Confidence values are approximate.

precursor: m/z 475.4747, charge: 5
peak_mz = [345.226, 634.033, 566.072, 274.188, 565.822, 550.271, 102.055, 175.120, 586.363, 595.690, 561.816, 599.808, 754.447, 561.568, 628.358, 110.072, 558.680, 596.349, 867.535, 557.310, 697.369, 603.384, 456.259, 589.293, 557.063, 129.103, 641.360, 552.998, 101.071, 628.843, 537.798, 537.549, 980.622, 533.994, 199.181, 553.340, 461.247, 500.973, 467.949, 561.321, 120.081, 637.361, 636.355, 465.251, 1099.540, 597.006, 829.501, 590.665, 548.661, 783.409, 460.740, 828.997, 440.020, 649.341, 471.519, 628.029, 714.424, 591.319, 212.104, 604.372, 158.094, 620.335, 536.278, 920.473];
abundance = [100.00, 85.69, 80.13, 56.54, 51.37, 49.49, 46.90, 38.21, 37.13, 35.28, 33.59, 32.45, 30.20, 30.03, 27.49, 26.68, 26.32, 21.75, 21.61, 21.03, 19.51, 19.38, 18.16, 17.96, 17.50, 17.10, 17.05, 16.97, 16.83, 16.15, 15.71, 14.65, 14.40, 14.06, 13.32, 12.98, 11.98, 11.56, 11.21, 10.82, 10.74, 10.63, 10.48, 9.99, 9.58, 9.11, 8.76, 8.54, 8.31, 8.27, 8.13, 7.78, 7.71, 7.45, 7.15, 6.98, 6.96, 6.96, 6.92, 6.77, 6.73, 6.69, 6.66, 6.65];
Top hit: LLRLEEILHQRVVGQDEAVR
Conf.: very high
Calculated monoisotopic mass: 2372.3288 Da
Bonds covered: 13 of 19
Source protein: ATP-dependent Clp protease ATP-binding subunit ClpC (SAMN02745219_02750, A0A1M6JZ95)
Order not fixed by the main ion series: L1-E6, Q10-R11
Peak annotations: 101.071 Imm-Q; 102.055 Imm-E; 110.072 Imm-H; 158.094 y(1)-NH3; 175.120 y(1); 199.181 a(2); 274.188 y(2); 345.226 y(3); 456.259 y(4)-H2O; 465.251 y(12)+++; 467.949 b(11)+++; 500.973 b(12)+++; 533.994 b(13)+++; 552.998 b(14)+++; 589.293 y(5); 595.690 b(15)+++; 620.335 y(11)-NH3++; 628.843 y(11)++; 634.033 b(16)+++; 697.369 y(12)++; 754.447 b(6); 828.997 b(14)++; 829.501 b(14)++ 13C; 867.535 b(7); 980.622 b(8)

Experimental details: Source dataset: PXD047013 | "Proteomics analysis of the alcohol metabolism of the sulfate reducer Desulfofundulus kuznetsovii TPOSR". In terms of species, the sample is from Desulfofundulus sp. TPOSR. Digestion of the proteins employed trypsin. Fragmentation: HCD; instrument: Orbitrap Exploris 480.